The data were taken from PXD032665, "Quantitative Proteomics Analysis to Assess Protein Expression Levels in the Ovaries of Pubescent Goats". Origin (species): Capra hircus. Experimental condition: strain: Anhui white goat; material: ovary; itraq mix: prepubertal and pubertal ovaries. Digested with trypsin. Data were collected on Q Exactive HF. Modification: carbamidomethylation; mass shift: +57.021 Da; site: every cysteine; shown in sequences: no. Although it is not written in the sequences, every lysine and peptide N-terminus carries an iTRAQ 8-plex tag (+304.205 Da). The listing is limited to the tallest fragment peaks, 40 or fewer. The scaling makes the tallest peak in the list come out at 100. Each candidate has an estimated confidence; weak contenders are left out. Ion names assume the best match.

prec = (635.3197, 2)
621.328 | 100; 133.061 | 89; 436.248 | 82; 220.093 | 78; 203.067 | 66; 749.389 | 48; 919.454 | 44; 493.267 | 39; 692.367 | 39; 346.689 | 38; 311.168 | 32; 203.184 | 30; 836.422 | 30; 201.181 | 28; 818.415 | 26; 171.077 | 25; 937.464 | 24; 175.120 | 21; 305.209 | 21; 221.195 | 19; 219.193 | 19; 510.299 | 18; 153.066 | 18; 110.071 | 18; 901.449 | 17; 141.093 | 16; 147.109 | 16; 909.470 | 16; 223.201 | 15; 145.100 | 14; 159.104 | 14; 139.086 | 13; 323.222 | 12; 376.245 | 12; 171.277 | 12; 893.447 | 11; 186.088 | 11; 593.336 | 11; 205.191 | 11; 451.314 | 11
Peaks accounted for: 133.061 y1 | 186.088 internal GQ | 203.067 y2-NH3 | 220.093 y2 | 305.209 whole tag | 436.248 b1 | 493.267 b2 | 593.336 a3 | 621.328 b3 | 692.367 b4 | 749.389 b5 | 818.415 b6-H2O | 836.422 b6 | 909.470 a7 | 919.454 b7-H2O | 937.464 b7
Assignment: MGQAGSTISN - secure
Elemental formula: C44[13C]7H88N15[15N]O19S; Calculated monoisotopic mass: 1268.6338 Da; Share of listed intensity explained: 62%; Bonds covered: 9 of 9; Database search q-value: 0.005; Species: Capra hircus; Peptide ends: one end was not made by the enzyme; Order taken from the database: none